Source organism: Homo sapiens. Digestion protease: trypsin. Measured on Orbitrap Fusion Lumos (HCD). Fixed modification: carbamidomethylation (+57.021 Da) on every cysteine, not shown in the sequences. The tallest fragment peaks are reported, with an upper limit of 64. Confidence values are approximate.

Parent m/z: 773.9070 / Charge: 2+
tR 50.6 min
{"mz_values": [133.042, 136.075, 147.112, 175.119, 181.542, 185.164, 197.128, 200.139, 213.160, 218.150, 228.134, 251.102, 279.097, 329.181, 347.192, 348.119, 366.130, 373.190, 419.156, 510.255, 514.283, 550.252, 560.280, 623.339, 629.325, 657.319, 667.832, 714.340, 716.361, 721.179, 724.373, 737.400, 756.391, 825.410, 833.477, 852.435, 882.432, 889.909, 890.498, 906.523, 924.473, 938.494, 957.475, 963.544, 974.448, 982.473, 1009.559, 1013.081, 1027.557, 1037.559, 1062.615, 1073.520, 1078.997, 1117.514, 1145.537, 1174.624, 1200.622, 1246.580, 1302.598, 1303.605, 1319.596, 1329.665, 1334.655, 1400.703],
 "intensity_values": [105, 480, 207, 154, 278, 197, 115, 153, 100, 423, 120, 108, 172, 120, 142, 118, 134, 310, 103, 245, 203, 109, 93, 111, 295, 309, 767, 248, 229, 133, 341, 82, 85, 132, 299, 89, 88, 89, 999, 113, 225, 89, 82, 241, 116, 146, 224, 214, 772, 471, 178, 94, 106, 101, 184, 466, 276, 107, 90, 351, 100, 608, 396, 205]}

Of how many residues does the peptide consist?
13 residues in total.

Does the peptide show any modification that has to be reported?
No.

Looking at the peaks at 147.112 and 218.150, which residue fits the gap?
That is a gap of 71.038, so it matches alanine (A) (residue mass 71.037).

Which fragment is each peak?
147.112 [y1]; 218.150 [y2]; 347.192 [y3]; 510.255 [y4]; 623.339 [y5]; 833.477 [y7]; 890.498 [y8]; 1027.557 [y9]; 514.283 [y9(2+)]; 1174.624 [y10]; 1334.655 [y11]; 667.832 [y11(2+)]; 724.373 [y12(2+)]; 213.160 [b2]; 373.190 [b3]; 657.319 [b5]; 714.340 [b6]; 924.473 [b8]; 1037.559 [b9]; 1200.622 [b10]; 1329.665 [b11]; 1400.703 [b12]; 200.139 [y2-H2O]; 329.181 [y3-H2O]; 185.164 [a2]; 629.325 [a5]; 1009.559 [a9]; 133.042 [immonium C(cam)]; 136.075 [immonium Y]

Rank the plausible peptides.
VLCFHGPLLYEAK
Posterior probability: 99%

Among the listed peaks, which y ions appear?
y1, y2, y3, y4, y5, y7, y8, y9, y10, y11 and y12.

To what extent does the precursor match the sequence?
From the calculated m/z, 773.9080, an error of -1.2 ppm follows.